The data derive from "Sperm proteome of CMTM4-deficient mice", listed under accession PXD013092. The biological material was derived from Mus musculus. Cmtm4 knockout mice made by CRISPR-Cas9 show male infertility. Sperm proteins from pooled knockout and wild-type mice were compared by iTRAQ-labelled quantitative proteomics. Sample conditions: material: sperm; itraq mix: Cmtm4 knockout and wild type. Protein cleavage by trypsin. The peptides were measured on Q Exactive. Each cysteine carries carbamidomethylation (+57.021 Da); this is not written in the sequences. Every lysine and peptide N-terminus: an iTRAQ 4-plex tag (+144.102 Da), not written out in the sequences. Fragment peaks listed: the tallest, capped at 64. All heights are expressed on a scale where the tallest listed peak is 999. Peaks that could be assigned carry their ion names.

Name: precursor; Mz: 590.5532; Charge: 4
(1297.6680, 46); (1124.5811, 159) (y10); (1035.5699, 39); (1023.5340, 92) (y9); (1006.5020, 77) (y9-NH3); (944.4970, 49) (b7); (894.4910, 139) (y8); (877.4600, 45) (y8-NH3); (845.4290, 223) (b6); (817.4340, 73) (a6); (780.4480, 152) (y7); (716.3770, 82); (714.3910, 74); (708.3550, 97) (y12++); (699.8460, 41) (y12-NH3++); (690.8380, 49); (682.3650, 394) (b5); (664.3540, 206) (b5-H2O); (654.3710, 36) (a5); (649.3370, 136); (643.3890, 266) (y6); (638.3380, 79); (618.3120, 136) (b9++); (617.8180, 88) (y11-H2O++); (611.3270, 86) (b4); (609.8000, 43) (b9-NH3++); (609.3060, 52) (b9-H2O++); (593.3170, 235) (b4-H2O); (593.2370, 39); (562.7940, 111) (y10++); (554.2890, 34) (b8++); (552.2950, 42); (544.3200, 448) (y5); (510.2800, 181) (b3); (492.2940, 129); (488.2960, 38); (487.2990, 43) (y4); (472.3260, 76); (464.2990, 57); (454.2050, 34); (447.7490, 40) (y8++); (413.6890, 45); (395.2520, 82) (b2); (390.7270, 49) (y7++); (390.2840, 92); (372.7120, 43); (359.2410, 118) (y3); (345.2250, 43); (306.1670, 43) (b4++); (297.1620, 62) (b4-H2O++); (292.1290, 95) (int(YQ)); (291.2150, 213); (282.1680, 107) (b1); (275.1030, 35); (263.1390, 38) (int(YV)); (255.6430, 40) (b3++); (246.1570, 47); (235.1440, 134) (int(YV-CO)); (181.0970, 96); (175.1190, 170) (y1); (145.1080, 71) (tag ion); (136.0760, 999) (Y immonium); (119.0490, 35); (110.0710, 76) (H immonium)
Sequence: HIDTAYVYQTENHVGQAIR
Assignment confidence: 99%
Monoisotopic mass: 2358.1838 Da
Precursor error: -0.1 ppm
Matched intensity: 78%
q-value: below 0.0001
Protein: Aldo-keto reductase family 1, member C19 (Akr1c19, G3X9Y6)
Organism: Mus musculus
Measured neutral mass: 2358.184 Da
Order not fixed by the main ion series: A17-I18